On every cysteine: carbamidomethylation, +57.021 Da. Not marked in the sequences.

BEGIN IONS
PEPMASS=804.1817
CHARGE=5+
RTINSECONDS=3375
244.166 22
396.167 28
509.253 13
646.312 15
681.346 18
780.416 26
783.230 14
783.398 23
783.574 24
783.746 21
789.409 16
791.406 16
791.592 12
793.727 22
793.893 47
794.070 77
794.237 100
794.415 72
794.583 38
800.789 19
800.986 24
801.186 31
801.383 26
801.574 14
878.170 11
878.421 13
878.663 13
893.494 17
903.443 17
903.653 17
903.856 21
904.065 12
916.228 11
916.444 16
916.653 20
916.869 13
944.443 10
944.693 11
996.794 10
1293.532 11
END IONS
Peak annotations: 244.166 y2 +PK | 681.346 y5 +HWN | 780.416 y6 +V | 893.494 y7 +L | 789.409 y13²⁺ | 396.167 b3 +(-17.03)-QFH | 509.253 b4 +L | 646.312 b5 +H | 1293.532 b11
Match: (-17.03)-QFHLHWGSSDDHGSEHTVDGVKYAAELHLVHWNPK (prob. 90%)
Explained intensity: 18% | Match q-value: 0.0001 | Species: Mus musculus | Observed mass: 4015.872 Da | Residues whose order the peaks leave open: Q1-H3, W6-D11, H12-K22, Y23-H28, H31-N33, P34-K35

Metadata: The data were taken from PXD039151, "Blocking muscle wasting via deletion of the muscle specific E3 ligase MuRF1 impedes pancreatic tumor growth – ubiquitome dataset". The sample was obtained from Mus musculus. The sample: material: tibialis anterior muscle (pooled); extract: diGly (K-ε-GG) ubiquitin remnant peptide enrichment. Proteolysis: trypsin. Peptides were fragmented with HCD and the spectra were recorded on Orbitrap Fusion Lumos.